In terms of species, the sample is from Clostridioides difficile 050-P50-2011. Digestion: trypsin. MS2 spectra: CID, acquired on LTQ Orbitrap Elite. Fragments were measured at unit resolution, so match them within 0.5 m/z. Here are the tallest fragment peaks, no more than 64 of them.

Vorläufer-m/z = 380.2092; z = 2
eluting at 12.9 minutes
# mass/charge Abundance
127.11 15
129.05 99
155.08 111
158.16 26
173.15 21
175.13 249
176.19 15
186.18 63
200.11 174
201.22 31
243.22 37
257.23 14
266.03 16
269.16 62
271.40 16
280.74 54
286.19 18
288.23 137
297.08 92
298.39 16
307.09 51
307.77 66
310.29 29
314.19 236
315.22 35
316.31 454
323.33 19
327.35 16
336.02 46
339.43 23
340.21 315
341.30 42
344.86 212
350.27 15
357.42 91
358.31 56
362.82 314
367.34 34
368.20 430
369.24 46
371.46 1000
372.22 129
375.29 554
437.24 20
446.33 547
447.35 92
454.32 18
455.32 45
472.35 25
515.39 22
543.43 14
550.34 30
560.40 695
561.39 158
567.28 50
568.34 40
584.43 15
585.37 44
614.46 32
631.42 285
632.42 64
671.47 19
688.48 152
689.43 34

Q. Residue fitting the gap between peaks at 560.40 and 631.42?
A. The peaks are 71.02 apart, matching alanine (A) with residue mass 71.04.

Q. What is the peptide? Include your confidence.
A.
* AGANASIR	near certain

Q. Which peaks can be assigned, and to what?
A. 175.13 = y1, 288.23 = y2, 375.29 = y3, 446.33 = y4, 560.40 = y5, 280.74 = y5++, 631.42 = y6, 316.31 = y6++, 688.48 = y7, 344.86 = y7++, 129.05 = b2, 200.11 = b3, 314.19 = b4, 472.35 = b6, 585.37 = b7, 158.16 = y1-NH3, 614.46 = y6-NH3, 297.08 = b4-NH3, 368.20 = b5-NH3, 455.32 = b6-NH3, 567.28 = b7-H2O, 371.46 = precursor-H2O++, 369.24 = b5-NH3 iso1, 447.35 = y4 iso1, 561.39 = y5 iso1, 632.42 = y6 iso1, 689.43 = y7 iso1

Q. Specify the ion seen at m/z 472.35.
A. m/z 472.35 is b6: the first 6 residues (AGANAS), charge 1+.

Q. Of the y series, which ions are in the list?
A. y1, y2, y3, y4, y5, y6 and y7.

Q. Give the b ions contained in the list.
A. b2, b3, b4, b6 and b7.

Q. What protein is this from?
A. Formylglycinamidine ribonucleotide synthetase (purL_2, A0A381I421), residues 661 to 668 (not unique: other genes encoding it, 1).